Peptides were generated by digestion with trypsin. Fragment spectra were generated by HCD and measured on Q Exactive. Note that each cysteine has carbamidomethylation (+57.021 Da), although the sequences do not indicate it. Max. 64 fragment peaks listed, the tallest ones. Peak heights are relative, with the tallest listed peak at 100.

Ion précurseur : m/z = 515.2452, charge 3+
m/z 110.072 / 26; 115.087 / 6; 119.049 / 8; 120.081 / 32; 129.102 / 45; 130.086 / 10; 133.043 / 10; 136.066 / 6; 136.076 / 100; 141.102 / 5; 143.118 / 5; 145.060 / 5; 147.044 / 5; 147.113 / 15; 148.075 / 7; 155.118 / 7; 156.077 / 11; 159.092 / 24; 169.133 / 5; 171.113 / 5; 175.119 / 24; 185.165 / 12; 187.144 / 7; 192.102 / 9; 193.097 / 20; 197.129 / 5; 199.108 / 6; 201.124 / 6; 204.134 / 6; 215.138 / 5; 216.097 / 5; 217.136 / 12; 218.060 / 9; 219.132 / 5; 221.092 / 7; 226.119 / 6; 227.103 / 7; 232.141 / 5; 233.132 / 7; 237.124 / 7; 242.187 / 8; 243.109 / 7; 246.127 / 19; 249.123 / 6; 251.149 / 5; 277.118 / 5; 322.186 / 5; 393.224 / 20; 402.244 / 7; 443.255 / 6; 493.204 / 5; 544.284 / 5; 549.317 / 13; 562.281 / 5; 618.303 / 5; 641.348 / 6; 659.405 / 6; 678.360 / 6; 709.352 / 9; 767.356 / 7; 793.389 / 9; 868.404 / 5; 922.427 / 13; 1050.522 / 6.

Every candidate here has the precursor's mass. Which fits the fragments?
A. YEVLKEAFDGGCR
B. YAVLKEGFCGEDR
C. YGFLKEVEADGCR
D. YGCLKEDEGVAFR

D: YGCLKEDEGVAFR. Matched b and y fragment ions: 1 for A, 1 for B, 2 for C and 9 for D.

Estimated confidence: 0.99
What each peak is: Imm-F (120.081) | Imm-C(cam) (133.043) | Imm-Y (136.076) | y_1 (175.119) | a_2 (193.097) | b_2 (221.092) | y_2 (322.186) | y_3 (393.224) | y_5 (549.317) | y_6 (678.360) | y_7 (793.389) | y_8 (922.427) | y_9 (1050.522)